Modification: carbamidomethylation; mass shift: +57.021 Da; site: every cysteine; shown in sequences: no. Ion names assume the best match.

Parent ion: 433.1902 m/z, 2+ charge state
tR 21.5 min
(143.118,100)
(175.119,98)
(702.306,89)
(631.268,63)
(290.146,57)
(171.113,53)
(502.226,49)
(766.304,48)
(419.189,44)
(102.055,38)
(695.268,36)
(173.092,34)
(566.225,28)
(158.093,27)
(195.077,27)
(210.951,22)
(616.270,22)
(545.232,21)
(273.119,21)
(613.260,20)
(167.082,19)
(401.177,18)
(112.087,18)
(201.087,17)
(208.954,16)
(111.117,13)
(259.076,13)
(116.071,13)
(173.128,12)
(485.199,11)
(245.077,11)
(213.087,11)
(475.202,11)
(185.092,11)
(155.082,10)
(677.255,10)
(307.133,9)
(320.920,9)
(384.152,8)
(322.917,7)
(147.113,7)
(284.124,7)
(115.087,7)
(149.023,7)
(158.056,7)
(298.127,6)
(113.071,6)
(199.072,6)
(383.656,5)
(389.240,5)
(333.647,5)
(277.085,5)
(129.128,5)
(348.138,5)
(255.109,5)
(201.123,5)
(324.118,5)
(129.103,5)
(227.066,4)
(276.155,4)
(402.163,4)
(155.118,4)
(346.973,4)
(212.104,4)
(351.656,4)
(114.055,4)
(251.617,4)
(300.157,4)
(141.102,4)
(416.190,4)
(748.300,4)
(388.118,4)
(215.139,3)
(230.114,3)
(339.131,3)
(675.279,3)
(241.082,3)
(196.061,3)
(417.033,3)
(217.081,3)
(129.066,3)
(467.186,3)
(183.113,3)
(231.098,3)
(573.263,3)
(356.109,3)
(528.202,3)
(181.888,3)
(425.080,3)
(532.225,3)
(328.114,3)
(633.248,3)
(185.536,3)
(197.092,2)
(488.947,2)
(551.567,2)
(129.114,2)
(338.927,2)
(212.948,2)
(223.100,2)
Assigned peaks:
y1 175.119
y2 290.146
y3 419.189
y4 566.225
y5 695.268
y5^2 348.138
y6 766.304
y6^2 383.656
b2 171.113
b3 300.157
y1-NH3 158.093
y2-NH3 273.119
y3-H2O 401.177
y3-NH3 402.163
y4-CH4SO 502.226
y5-CH4SO 631.268
y5-H2O 677.255
y5-H2O^2 339.131
y6-CH4SO 702.306
y6-H2O 748.300
y6-CH4SO^2 351.656
a2 143.118
AE-CO internal 173.092
AE internal 201.087
ED-CO internal 217.081
ED-H2O internal 227.066
ED internal 245.077
EM[+15.9949]-H2O internal 259.076
EM[+15.9949] internal 277.085
immonium E 102.055
immonium R-NH3 112.087
immonium R 129.114
Peptide call: VAEM[+15.9949]EDR (99%)
Calculated mass: 864.3647 Da; Cleavages seen: 6 of 6; Protein's organism: Brugia malayi; Observed mass: 864.366 Da; Residues whose order the peaks leave open: none

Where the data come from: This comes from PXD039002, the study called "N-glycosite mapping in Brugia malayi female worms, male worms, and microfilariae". Derived from Brugia malayi. Recorded for this sample: material: whole worms; time: adult male; treatment: PNGase F deglycosylation in 18O water; extract: total tryptic peptides (no enrichment). Protease: trypsin. Measurements were performed with Q Exactive as the instrument.